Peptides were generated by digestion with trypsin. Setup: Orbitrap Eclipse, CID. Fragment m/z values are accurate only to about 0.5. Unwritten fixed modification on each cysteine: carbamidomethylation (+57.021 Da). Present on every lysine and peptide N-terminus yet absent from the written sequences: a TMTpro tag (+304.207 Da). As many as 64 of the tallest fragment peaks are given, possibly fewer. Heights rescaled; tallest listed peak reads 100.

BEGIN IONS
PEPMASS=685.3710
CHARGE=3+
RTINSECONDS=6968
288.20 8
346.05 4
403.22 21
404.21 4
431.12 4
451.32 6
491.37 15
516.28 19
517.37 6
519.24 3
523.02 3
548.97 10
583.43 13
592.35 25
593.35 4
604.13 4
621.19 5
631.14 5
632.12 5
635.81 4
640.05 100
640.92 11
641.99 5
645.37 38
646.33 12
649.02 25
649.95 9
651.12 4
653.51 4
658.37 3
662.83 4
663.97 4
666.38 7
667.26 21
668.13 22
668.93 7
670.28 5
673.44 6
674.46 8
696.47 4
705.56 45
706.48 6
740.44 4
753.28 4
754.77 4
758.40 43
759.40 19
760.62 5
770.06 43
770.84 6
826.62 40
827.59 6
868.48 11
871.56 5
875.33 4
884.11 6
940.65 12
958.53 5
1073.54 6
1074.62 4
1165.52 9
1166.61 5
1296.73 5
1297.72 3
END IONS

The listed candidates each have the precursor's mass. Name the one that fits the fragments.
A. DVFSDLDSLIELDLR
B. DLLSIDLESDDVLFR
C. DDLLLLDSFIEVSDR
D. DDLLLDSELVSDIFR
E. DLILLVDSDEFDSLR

A, i.e. DVFSDLDSLIELDLR. Matched b and y ions: 15 for A, 3 for B, 1 for C, 1 for D and 3 for E.

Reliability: almost certain, 99%
Labelled peaks: y2 at 288.20 | y3 at 403.22 | y3 M+1 at 404.21 | a2 or b6^2 at 491.37 | y4 at 516.28 | y4 M+1 at 517.37 | b2 at 519.24 | b7^2 at 548.97 | b8-18^2 at 583.43 | b8^2 at 592.35 | b9-18^2 at 640.05 | y5 at 645.37 | y5 M+1 at 646.33 | b9^2 at 649.02 | b3 at 666.38 | b10-18^2 at 696.47 | b10^2 at 705.56 | y6-18 at 740.44 | b4 at 753.28 | y6 at 758.40 | y6 M+1 at 759.40 | b11^2 at 770.06 | b12^2 at 826.62 | b5 at 868.48 | y7 at 871.56 | b13^2 at 884.11 | b14^2 at 940.65 | y8 at 958.53 | y9 at 1073.54 | y9 M+1 at 1074.62 | b8-18 at 1165.52 | b8-18 M+1 at 1166.61 | b9 at 1296.73 | b9 M+1 at 1297.72